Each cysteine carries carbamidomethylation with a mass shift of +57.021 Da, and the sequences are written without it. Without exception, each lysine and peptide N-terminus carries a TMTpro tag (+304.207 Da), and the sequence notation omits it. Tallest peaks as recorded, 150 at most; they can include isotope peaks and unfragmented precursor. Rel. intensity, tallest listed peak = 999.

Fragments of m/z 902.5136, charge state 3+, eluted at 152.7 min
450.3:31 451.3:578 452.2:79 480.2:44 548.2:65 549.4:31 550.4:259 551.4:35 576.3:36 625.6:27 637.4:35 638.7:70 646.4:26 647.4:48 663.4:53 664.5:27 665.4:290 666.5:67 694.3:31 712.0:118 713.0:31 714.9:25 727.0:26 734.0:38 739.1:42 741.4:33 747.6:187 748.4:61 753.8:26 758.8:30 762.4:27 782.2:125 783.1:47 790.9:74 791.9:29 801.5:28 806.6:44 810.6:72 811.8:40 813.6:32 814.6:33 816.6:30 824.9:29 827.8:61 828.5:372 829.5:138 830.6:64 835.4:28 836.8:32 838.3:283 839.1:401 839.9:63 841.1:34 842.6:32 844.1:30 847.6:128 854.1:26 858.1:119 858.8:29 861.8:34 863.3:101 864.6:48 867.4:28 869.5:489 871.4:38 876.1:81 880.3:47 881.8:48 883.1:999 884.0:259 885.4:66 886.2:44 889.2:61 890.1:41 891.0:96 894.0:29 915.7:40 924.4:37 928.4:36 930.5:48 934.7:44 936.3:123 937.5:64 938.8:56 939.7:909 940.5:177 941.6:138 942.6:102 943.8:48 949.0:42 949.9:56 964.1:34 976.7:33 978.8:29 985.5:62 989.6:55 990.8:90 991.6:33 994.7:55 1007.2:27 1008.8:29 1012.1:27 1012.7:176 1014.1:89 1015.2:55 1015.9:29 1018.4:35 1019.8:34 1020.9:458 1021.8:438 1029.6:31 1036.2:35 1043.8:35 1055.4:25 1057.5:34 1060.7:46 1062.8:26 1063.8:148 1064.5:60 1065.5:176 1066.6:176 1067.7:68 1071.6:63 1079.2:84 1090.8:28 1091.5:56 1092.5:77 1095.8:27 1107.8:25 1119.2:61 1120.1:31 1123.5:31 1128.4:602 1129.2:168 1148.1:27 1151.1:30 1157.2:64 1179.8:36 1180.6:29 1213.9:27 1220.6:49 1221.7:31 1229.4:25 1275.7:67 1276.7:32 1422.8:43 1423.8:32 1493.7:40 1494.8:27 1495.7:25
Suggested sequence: FEIEIEPIFASLALYDVK
Probability correct: 0.50
Lower-ranked matches: FEIEIEPLFASIALYDVK (0.50)
The sequence fits with Ile and with Leu.
Measured neutral mass: 2704.519 Da
Assigned peaks, taking the likeliest candidate: 451.3 [y1]; 550.4 [y2]; 665.4 [y3]; 828.5 [y4]; 941.6 [y5]; 1012.7 [y6]; 694.3 [b3]; 1065.5 [b6]; 1275.7 [b8]; 1422.8 [b9]; 712.0 [b9^2]; 1493.7 [b10]; 747.6 [b10^2]; 847.6 [b12^2]; 883.1 [b13^2]; 939.7 [b14^2]; 1020.9 [b15^2]; 1128.4 [b17^2]; 647.4 [y3-H2O]; 782.2 [b11-H2O^2]; 551.4 [y2 isotope]; 666.5 [y3 isotope]; 829.5 [y4 isotope]; 942.6 [y5 isotope]; 1276.7 [b8 isotope]; 1423.8 [b9 isotope]; 1494.8 [b10 isotope]

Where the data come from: The sample was prepared from Homo sapiens. Experimental condition: strain: HEK293A; material: cells; extract: streptavidin pulldown of biotinylated proteins; multiplexed conditions: Galphaq(Q209L)-TurboID, Galphaq(wild type)-TurboID, TurboID-CaaX control. Protein digestion was performed with trypsin. The instrument was Orbitrap Fusion, and the fragmentation method was CID. MS2 resolution: low (0.5 m/z tolerance).